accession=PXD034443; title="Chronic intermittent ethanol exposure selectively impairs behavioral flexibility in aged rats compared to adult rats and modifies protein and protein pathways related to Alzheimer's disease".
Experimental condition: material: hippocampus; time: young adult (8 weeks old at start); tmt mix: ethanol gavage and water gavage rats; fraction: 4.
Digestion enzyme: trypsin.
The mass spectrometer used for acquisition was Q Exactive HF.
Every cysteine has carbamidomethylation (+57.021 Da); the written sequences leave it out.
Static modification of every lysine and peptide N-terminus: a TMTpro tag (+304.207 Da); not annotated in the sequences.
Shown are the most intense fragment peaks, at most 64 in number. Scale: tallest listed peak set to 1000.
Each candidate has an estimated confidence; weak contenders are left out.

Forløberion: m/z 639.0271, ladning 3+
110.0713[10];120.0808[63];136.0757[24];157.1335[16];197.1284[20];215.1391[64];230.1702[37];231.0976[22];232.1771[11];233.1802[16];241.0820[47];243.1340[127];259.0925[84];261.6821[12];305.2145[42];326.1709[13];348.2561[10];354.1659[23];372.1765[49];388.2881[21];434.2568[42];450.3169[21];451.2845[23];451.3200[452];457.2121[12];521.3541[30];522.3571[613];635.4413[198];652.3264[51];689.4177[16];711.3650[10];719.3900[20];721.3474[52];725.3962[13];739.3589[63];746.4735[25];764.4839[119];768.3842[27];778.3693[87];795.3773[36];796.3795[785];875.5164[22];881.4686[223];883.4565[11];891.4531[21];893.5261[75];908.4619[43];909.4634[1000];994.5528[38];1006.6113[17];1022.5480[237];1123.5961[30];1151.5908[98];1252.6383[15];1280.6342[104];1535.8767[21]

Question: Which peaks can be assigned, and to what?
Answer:
* 215.1391 = internal LE-CO
* 231.0976 = internal EE-CO
* 241.0820 = internal EE-H2O
* 243.1340 = internal LE
* 259.0925 = internal EE
* 261.6821 = y2++
* 305.2145 = intact tag
* 354.1659 = internal LEE-H2O
* 372.1765 = internal LEE
* 434.2568 = b1
* 451.3200 = y1
* 522.3571 = y2
* 635.4413 = y3
* 652.3264 = b2
* 711.3650 = a3
* 721.3474 = b3-H2O
* 739.3589 = b3
* 746.4735 = y4-H2O
* 764.4839 = y4
* 768.3842 = a4
* 778.3693 = b4-H2O
* 796.3795 = b4
* 875.5164 = y5-H2O
* 881.4686 = a5
* 891.4531 = b5-H2O
* 893.5261 = y5
* 909.4634 = b5
* 994.5528 = a6
* 1006.6113 = y6
* 1022.5480 = b6
* 1123.5961 = a7
* 1151.5908 = b7
* 1252.6383 = a8
* 1280.6342 = b8

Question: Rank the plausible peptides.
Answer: EW(+31.99)SGLLEELAK (fairly high, 90%)

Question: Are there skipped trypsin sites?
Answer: It has none.

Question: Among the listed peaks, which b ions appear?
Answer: b1, b2, b3, b4, b5, b6, b7 and b8.

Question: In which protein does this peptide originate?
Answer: ATP-dependent 6-phosphofructokinase, platelet type (Pfkp, P47860), residues 140 to 150.